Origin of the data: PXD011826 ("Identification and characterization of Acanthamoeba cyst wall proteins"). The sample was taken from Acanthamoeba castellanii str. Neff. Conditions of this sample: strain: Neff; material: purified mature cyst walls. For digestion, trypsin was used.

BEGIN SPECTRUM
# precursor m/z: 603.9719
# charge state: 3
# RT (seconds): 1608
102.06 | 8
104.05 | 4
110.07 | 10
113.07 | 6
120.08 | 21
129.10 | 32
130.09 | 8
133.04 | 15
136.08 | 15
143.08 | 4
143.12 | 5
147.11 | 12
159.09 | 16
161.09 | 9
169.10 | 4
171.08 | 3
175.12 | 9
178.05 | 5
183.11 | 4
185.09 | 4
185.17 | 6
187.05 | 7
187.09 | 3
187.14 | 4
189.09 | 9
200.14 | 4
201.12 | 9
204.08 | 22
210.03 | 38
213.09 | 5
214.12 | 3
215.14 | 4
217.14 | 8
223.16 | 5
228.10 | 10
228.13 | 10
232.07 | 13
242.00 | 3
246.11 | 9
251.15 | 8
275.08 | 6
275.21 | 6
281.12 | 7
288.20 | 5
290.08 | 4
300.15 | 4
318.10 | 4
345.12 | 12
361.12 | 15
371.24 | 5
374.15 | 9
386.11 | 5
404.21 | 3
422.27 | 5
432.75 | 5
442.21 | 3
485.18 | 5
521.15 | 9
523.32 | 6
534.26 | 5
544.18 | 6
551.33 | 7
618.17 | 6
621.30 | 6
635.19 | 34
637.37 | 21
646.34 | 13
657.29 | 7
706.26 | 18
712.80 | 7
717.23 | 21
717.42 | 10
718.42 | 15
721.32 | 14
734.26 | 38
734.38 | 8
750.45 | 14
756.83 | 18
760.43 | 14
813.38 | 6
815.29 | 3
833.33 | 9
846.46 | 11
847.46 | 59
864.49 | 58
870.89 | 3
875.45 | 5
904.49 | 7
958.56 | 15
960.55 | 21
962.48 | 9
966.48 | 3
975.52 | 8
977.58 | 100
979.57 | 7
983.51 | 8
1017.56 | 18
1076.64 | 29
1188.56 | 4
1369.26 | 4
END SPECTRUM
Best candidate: C(cam)AEC(cam)NVVLNLNTFKK [0.99]
Mods: carbamidomethylation on C1 and carbamidomethylation on C4
Formula: C77H128N22O24S2
Monoisotopic mass: 1808.8913 Da
Precursor mass error: +1.4 ppm
Explained intensity: 50%
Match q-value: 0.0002
Protein: LIM domain containing protein (ACA1_125280, L8GNN8)
Residues: 33-47
Taxon: Acanthamoeba castellanii
Observed mass: 1808.894 Da
Stretches of unproven order: C1-A2
Matched peaks:
| m/z | ion |
|---|---|
| 147.11 | y1 |
| 275.21 | y2 |
| 422.27 | y3 |
| 523.32 | y4 |
| 637.37 | y5 |
| 750.45 | y6 |
| 864.49 | y7 |
| 432.75 | y7^2 |
| 977.58 | y8 |
| 1076.64 | y9 |
| 232.07 | b2 |
| 361.12 | b3 |
| 521.15 | b4 |
| 635.19 | b5 |
| 734.26 | b6 |
| 833.33 | b7 |
| 129.10 | y1-H2O |
| 130.09 | y1-NH3 |
| 960.55 | y8-NH3 |
| 618.17 | b5-NH3 |
| 717.23 | b6-NH3 |
| 133.04 | a1 |
| 204.08 | a2 |
| 706.26 | a6 |
| 200.14 | internal LN-CO |
| 214.12 | internal NV |
| 228.13 | internal LN |
| 275.08 | internal C(cam)N |
| 290.08 | internal EC(cam) |
| 374.15 | internal C(cam)NV |
| 102.06 | E immonium |
| 120.08 | F immonium |